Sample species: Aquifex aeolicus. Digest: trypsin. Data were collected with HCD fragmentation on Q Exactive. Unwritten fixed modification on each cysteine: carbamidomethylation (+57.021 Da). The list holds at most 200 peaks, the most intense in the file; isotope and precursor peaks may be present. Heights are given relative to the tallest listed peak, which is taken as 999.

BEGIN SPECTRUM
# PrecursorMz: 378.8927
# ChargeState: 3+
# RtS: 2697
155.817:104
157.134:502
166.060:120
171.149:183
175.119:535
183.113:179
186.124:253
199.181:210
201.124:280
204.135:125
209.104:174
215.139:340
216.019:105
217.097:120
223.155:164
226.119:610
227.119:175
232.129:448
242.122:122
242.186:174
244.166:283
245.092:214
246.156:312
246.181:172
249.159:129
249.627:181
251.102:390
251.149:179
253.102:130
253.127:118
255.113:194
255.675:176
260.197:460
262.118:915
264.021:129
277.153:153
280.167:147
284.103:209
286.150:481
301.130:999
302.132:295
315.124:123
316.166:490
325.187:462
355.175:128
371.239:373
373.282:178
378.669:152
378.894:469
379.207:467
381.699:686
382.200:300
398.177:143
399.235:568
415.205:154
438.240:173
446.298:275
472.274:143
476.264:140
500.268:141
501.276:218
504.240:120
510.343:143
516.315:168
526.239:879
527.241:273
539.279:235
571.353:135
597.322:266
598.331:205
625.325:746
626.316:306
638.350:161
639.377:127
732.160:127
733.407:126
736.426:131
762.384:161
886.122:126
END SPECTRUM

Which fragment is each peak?
242.186 → y2-H2O
255.675 → y4(2+)
260.197 → y2
286.150 → b2
371.239 → a3
373.282 → y3
378.894 → parent(3+)
381.699 → b6(2+)
382.200 → b6(2+) isotope
399.235 → b3
438.240 → b7(2+)
510.343 → y4
625.325 → b5
639.377 → y5
736.426 → y6
762.384 → b6

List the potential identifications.
REIPEHLLK
Probability: 99%

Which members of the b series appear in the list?
b2, b3, b5, b6 and b7.

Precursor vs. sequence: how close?
That is an error of +0.5 ppm, since the calculated m/z is 378.8925.

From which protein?
C4-type zinc ribbon domain-containing protein (aq_1223, O67273), residues 170 to 178.